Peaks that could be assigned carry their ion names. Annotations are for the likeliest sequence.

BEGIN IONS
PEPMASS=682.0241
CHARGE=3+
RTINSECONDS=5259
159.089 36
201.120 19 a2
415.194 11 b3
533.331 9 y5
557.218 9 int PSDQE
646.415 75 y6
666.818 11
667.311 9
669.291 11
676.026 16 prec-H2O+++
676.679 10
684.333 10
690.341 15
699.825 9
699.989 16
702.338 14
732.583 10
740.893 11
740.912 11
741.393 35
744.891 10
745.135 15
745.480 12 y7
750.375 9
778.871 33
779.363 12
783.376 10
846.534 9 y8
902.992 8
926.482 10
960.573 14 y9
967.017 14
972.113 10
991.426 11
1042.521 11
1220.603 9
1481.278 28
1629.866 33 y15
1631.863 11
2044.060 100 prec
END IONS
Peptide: DIWPSDQEINTVISSVLK
Match confidence: 90%
Competing matches: none close
Modifications: none
Monoisotopic mass: 2043.0524 Da
Intensity explained: 43%
Backbone bonds with an ion: 6 of 17
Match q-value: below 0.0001
Observed mass: 2043.050 Da
Residues whose order the peaks leave open: D1-W3, P4-I9, S14-K18

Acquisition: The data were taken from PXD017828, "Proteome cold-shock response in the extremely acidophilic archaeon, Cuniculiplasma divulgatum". This sample is of Cuniculiplasma divulgatum origin. Sample details: strain: S5 (JCM 30642T); material: cells; medium: modified DSMZ medium 88. Digest: trypsin.